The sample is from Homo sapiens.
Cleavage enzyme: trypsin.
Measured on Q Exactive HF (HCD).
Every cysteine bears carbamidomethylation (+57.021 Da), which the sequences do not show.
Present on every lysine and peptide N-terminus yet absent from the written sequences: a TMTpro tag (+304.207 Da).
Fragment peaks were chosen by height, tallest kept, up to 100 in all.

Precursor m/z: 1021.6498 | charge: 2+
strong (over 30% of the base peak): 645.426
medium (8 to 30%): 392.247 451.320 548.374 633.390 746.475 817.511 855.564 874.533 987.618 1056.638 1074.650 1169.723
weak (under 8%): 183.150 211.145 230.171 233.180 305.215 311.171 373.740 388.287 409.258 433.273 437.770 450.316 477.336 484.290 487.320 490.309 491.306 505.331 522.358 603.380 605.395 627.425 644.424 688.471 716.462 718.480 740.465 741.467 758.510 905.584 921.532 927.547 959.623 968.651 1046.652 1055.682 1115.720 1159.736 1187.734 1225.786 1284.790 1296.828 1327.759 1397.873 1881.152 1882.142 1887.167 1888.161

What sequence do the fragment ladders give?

With a charge of 2+, the precursor at m/z 1021.6498 amounts to 2041.285 Da as a neutral molecule.

Start at 19.018 (water plus a proton) and follow the y series from the C-terminus:
y1 451.320: +432.302 = K(+304.21)
y2 548.374: +97.054 = P
y3 645.426: +97.052 = P
y4 758.510: +113.084 = L/I
y5 855.564: +97.054 = P
y6 968.651: +113.087 = L/I
y7 1055.682: +87.031 = S
y9 1225.786: +170.104 = possibly A + V, or G + L/I (order not shown)
y10 1296.828: +71.042 = A
What is left from the last y ion to MH+: 745.46 = a gap, not read here

b series | from N-terminus | start H+ (1.007):
b1 392.247: +391.240 = S with the terminal +304.21
b2 505.331: +113.084 = L/I
b3 633.390: +128.059 = Q
b4 746.475: +113.085 = L/I
b5 817.511: +71.036 = A
b6 874.533: +57.022 = G
b7 987.618: +113.085 = L/I
b8 1074.650: +87.032 = S
b9 1187.734: +113.084 = L/I
b10 1284.790: +97.056 = P
b11 1397.873: +113.083 = L/I
End of the b ladder to MH+ - H2O: 626.41 = a gap, not read here

The peptide in the match is SLQIAGLSLPLPPK, at 2041.280 Da by calculation. The steps do not tell L from I, so the letters chosen there are not shown by the ladders.

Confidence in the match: 99%
What each peak is: 183.150 internal-LP-CO, 211.145 internal-LP, 305.215 tag ion, 392.247 b1, 451.320 y1, 477.336 a2, 487.320 b2-H2O, 505.331 b2, 548.374 y2, 605.395 a3, 633.390 b3, 645.426 y3, 718.480 a4, 746.475 b4, 758.510 y4, 817.511 b5, 855.564 y5, 874.533 b6, 959.623 a7, 968.651 y6, 987.618 b7, 1046.652 a8, 1055.682 y7, 1056.638 b8-H2O, 1074.650 b8, 1159.736 a9, 1169.723 b9-H2O, 1187.734 b9, 1225.786 y9, 1284.790 b10, 1296.828 y10, 1397.873 b11